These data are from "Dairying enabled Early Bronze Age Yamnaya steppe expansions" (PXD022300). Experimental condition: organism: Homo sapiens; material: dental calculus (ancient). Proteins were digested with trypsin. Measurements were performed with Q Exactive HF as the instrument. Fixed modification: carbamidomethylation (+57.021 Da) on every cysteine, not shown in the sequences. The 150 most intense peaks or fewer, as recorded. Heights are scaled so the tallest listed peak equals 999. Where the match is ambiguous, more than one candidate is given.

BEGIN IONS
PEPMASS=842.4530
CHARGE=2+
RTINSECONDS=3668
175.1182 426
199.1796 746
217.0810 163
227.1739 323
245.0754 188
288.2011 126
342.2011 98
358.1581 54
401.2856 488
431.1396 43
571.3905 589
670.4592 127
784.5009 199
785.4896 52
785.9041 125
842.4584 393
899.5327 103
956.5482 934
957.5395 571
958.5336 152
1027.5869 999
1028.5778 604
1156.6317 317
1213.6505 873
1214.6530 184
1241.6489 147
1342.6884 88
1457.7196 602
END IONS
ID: LLDQ[Deamidated]GQ[Deamidated]AGDNVGLLIR
Certainty: 0.98
PTMs: deamidation on Q4 and deamidation on Q6; Formula: C72H122N20O26; Calculated mass: 1682.8839 Da; Share of listed intensity explained: 80%; Cleavages seen: 14 of 15; Measured neutral mass: 1682.891 Da; Order not fixed by the main ion series: G12-L13
Peak annotations:
y1 175.1182
y2 288.2011
y3 401.2856
y5 571.3905
y6 670.4592
y7 784.5009
y8 899.5327
y9 956.5482
y10 1027.5869
y11 1156.6317
y12 1213.6505
y13 1342.6884
y14 1457.7196
y15++ 785.9041
b2 227.1739
b3 342.2011
a2 199.1796
internal-DQ[Deamidated]-CO 217.0810
internal-DQ[Deamidated] 245.0754
internal-LDQ[Deamidated] 358.1581
internal-DQ[Deamidated]GQ[Deamidated] 431.1396
y12 isotope 1214.6530